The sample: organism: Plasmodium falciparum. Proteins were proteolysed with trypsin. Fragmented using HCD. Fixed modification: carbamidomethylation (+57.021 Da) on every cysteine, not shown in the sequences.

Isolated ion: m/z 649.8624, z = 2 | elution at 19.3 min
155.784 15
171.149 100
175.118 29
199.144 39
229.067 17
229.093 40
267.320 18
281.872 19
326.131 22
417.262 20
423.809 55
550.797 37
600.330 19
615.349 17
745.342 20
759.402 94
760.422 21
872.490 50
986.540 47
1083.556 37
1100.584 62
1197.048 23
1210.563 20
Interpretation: VVNNLNIDNKR, 0.99
Elemental formula: C54H95N19O18 | Intensity explained: 70% | Bonds covered: 7 of 10 | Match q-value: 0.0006 | Neutral mass: 1297.710 Da | Order not fixed by the main ion series: N6-D8, N9-K10
Peak assignments:
a2	171.15
y1	175.12
b2	199.14
int NN	229.09
y3	417.26
y9^2+	550.80
y10^2+	600.33
y6	759.40
y7	872.49
y8	986.54
y9-17	1083.56
y9	1100.58